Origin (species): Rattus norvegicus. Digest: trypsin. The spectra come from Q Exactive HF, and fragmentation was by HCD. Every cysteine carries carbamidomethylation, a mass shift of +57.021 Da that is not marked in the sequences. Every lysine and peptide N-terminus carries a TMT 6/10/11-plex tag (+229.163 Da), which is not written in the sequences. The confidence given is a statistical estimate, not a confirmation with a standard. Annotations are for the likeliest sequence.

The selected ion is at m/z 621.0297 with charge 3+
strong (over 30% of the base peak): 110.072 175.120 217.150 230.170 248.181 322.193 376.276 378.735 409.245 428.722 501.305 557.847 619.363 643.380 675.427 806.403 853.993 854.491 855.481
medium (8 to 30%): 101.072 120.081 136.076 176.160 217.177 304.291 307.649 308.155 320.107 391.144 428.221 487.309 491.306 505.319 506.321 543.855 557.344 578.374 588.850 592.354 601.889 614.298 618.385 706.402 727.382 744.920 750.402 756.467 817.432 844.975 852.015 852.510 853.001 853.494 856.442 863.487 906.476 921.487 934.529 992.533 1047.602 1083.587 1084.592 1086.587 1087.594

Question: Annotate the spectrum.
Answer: 376.276 y1 +K | 505.319 y2 +E | 592.354 y3 +S | 706.402 y4 +N | 921.487 y6 +SQ | 992.533 y7 +A | 506.321 b2 +LY | 643.380 b3 +H | 322.193 b3(2+) | 756.467 b4 +L | 378.735 b4(2+) | 487.309 y2-18 | 817.432 y5-17 | 1087.594 y8-18 | 101.072 imm(Q) | 110.072 imm(H) | 136.076 imm(Y) | 230.170 whole tag

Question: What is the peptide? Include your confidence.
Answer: LYHLIASQNSEK (90%)

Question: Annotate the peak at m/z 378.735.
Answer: m/z 378.735 = b4(2+); the first 4 residues (LYHL), charge 2+.

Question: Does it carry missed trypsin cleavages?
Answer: It has none.

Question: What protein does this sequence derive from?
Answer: Serpin family A member 4 (Serpina4, A0ABK0LIE8), residues 89 to 100.

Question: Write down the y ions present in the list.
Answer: y1, y2, y3, y4, y6 and y7.